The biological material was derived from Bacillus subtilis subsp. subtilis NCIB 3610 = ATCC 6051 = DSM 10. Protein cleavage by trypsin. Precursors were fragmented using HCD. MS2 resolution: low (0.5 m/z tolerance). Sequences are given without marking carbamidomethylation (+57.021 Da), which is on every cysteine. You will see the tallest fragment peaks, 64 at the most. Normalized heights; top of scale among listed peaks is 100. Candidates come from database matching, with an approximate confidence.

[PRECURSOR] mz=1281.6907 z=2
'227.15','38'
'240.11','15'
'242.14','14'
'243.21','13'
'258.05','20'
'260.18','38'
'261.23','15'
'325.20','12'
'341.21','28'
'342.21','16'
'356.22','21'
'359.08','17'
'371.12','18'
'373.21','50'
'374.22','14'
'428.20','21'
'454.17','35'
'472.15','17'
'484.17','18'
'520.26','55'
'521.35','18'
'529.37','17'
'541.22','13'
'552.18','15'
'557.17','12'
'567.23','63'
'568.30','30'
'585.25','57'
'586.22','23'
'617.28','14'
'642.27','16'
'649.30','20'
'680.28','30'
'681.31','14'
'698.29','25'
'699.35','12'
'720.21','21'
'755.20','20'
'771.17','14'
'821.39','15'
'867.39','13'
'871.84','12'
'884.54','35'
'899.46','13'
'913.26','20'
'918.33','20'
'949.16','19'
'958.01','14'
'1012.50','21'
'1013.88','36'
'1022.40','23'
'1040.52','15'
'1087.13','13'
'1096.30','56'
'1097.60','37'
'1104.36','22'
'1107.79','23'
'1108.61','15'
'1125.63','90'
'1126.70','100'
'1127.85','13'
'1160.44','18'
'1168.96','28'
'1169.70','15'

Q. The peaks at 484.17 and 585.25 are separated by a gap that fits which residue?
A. The gap is 101.08, which matches threonine (T), residue mass 101.05.

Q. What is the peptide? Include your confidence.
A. IIEQTIGEKLPEDFQTAEFLLK
Confidence: almost certain

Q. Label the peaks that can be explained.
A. b2 (227.15), y2-H2O (242.14), y2 (260.18), b3 or y3-NH3 (356.22), y3 (373.21), y3 13C (374.22), b4 (484.17), y4 (520.26), y4 13C (521.35), b5-H2O (567.23), b5 (585.25), b5 13C (586.22), y5 (649.30), b6-H2O (680.28), b6 (698.29), b6 13C (699.35), y7 (821.39), b8-NH3 (867.39), b8 (884.54), b9 (1012.50), a10 (1097.60), b10 (1125.63)